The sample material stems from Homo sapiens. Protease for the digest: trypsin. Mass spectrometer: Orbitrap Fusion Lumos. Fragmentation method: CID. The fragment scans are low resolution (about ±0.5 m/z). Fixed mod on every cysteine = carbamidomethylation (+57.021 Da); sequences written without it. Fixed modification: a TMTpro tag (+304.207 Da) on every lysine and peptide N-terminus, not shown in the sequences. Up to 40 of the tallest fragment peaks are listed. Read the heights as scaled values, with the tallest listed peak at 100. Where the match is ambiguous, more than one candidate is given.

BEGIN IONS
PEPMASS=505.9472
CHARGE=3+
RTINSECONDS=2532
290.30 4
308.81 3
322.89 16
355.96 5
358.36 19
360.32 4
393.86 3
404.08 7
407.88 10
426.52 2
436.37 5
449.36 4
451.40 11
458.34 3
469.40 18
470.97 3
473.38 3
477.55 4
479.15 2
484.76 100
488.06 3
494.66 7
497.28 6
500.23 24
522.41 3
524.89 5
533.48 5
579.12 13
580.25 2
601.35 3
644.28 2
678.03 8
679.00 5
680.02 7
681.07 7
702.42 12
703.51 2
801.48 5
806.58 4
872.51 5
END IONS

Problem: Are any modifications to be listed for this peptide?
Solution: None to report.

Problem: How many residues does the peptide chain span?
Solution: Length: 7 residues.

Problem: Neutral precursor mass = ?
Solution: It comes to 1514.820 Da, via (m/z − 1.00728) × 3.

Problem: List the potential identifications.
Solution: LCNNMQK
Posterior probability: 90%

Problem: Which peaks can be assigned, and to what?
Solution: [(451.40, "y1"), (579.12, "y2"), (469.40, "b5(2+)"), (500.23, "precursor-H2O(3+)"), (580.25, "y2 13C")]